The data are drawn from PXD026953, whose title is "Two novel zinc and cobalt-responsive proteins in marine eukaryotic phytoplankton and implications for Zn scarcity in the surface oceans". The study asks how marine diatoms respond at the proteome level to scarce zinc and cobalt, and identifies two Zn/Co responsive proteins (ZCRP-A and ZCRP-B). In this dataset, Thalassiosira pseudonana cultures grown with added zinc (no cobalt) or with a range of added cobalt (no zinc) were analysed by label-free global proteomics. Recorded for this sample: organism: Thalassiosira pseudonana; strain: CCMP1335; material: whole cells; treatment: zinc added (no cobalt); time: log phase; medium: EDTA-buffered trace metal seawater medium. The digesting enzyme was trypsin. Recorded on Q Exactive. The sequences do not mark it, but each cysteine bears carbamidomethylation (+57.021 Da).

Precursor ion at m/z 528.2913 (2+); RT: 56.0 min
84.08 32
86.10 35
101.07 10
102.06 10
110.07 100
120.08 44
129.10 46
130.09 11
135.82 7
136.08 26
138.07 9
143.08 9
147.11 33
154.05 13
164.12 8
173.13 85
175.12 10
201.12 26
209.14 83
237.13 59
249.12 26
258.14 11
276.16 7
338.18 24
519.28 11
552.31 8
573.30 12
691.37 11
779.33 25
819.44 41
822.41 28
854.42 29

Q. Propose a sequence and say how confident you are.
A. HVTTLVEEK
Est. probability: 0.99
Close rivals: -

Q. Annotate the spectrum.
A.
- 147.11: y1
- 276.16: y2
- 819.44: y7
- 237.13: b2
- 338.18: b3
- 552.31: b5
- 129.10: y1-H2O
- 130.09: y1-NH3
- 258.14: y2-H2O
- 209.14: a2
- 519.28: precursor-H2O^2
- 173.13: VT-CO internal
- 201.12: VT internal
- 84.08: imm(K-NH3)
- 86.10: imm(L/I)
- 102.06: imm(E)
- 110.07: imm(H)

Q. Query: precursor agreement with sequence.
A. Theoretical m/z 528.2902; mass error +2.1 ppm.

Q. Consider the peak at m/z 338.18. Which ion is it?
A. Peak at m/z 338.18, assigned b3: the first 3 residues (HVT), charge 1+.

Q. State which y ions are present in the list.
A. y1, y2 and y7.

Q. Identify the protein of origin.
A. 60S ribosomal protein L7a (THAPS_269961, B5YM44, Thalassiosira pseudonana), residues 136 to 144; the same sequence is also encoded elsewhere (other genes: 1).